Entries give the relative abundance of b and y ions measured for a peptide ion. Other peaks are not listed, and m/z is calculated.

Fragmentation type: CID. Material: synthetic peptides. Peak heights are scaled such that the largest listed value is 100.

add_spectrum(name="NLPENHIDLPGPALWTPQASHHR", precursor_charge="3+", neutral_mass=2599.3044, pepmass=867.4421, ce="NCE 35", mz_array=[1768.902,1667.876,1481.775,1457.740,1400.718,1368.691,1303.665,1232.628,1213.604,1200.601,1187.096,1145.074,1143.579,1138.570,1119.544,1076.545,1074.048,1046.526,1033.029,1017.027,948.497,933.442,891.955,884.954,834.442,832.417,818.416,777.900,741.391,735.365,729.373,705.331,700.863,684.849,652.336,649.330,616.818,607.306,600.804,572.293,568.273,560.276,536.269,523.767,467.236,454.230,449.237,416.712,409.711,325.187], intensity_array=[2,4,6,6,4,4,4,15,15,10,83,17,4,4,31,4,8,44,2,21,17,63,17,8,67,100,19,52,8,10,10,15,12,17,4,6,6,17,4,4,4,12,12,4,8,4,6,17,4,2], assignment=["b16","y15","b14","y13","y12","b13","y11","y10","b22^2","b11","y21^2","b21^2","b10","y20^2","y9","b20^2","y19^2","b9","b19^2","y18^2","y17^2","b8","y16^2","b16^2","y15^2","y7","b7","y14^2","b14^2","y6","y13^2","b6","y12^2","b13^2","y11^2","b12^2","y10^2","y5","b11^2","b10^2","b5","y9^2","y4","b9^2","y8^2","b4","y3","y7^2","b7^2","b3"])

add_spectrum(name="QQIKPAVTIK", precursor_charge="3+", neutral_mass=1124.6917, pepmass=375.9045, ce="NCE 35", mz_array=[628.403,531.350,490.300,460.313,435.295,378.753,370.208,361.245,314.705,260.197,147.113], intensity_array=[4,1,2,2,5,2,100,6,6,2,2], assignment=["y6","y5","b9^2","y4","y8^2","y7^2","b3","y3","y6^2","y2","y1"])

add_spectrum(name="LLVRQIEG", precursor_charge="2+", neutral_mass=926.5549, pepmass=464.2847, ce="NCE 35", mz_array=[814.478,723.488,701.394,610.404,602.326,482.345,446.225,426.769,407.743,362.247,326.244,318.166,227.175,205.082], intensity_array=[1,36,32,3,8,3,6,100,3,6,3,1,16,7], assignment=["y7","b6","y6","b5","y5","b4","y4","b7^2","y7^2","b6^2","b3","y3","b2","y2"])